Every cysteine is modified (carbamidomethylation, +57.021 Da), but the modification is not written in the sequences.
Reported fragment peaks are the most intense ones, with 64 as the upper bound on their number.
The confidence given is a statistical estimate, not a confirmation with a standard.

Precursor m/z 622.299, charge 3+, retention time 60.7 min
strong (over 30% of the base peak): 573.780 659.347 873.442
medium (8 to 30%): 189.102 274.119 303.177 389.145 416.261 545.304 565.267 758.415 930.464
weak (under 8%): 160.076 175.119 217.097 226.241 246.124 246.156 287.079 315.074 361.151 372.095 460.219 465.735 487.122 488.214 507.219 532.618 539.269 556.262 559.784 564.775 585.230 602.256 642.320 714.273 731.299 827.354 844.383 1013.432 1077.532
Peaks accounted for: 175.119 -> y(1)
Best match: GNS[+79.9663]PGDSGLILSTDAKPR (30%); alternatively GNSPGDSGLILS[+79.9663]TDAKPR (15%); alternatively GNSPGDSGLILST[+79.9663]DAKPR (5%); alternatively something else (50%)
Positional isomers that this scan does not fully resolve.
Precursor neutral mass: 1863.875 Da

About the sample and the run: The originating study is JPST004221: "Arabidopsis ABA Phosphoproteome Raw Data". The sample material stems from Arabidopsis thaliana. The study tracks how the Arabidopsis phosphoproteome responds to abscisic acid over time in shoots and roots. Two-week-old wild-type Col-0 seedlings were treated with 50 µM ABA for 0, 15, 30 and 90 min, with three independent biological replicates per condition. Recorded for this sample: strain: Col-0; genotype: wild type; material: root; treatment: abscisic acid (ABA); dose: 50 µM; time: 0 min; extract: phosphopeptide enrichment (HAMMOC). Protease for the digest: trypsin. How were the spectra acquired? On Q Exactive, using HCD.